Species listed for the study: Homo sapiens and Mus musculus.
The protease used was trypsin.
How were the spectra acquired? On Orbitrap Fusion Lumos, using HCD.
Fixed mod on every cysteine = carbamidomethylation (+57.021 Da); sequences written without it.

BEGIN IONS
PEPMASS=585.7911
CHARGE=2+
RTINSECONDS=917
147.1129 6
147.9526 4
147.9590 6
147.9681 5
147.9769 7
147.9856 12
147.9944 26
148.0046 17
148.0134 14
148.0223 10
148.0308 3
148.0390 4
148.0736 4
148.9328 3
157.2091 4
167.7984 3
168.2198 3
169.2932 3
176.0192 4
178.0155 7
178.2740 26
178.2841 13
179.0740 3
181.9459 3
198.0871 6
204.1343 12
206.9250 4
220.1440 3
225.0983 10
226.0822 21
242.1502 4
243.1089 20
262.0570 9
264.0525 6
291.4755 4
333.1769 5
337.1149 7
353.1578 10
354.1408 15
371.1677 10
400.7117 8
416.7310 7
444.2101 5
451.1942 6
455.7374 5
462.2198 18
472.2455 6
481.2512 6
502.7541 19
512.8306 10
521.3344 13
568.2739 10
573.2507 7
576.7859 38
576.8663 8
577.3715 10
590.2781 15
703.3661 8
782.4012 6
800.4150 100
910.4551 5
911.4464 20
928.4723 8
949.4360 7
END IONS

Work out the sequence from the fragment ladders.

The precursor, m/z 585.7911 with charge state 2+, has neutral mass 1169.568 Da.

For the y series, read from the C-terminus and start from water plus a proton (19.018):
y1 147.1129: +128.0951 = K
y2 204.1343: +57.0214 = G
y3 333.1769: +129.0426 = E
y4 462.2198: +129.0429 = E
y5 590.2781: +128.0583 = Q
y6 703.3661: +113.0880 = L/I
y7 800.4150: +97.0489 = P
y8 928.4723: +128.0573 = Q
How far from the last y ion to MH+? 242.10 = a mass that would fit N + Q

Beginning at a proton (1.007), read the b ions from the N-terminus:
b2 243.1089: +242.1016 = a mass that would fit N + Q
b3 371.1677: +128.0588 = Q

Partial sequence: <gap 242.1016>QPLQEEGK. Any L could be I.

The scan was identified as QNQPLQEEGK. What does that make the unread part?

The gap of 242.1016 is QN, calculated 242.102.
Whole peptide: calculated 1169.568 Da, measured 1169.568.

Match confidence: 0.99
Interpreted peaks: 147.1129 = y1, 204.1343 = y2, 225.0983 = b2-H2O, 226.0822 = b2-NH3, 242.1502 = internal LQ, 243.1089 = b2, 333.1769 = y3, 353.1578 = b3-H2O, 354.1408 = b3-NH3, 371.1677 = b3, 400.7117 = y7²⁺, 444.2101 = y4-H2O, 451.1942 = b4-NH3, 455.7374 = y8-H2O²⁺, 462.2198 = y4, 573.2507 = y5-NH3, 576.7859 = precursor-H2O²⁺, 590.2781 = y5, 703.3661 = y6, 782.4012 = y7-H2O, 800.4150 = y7, 910.4551 = y8-H2O, 911.4464 = y8-NH3, 928.4723 = y8, 949.4360 = b8-H2O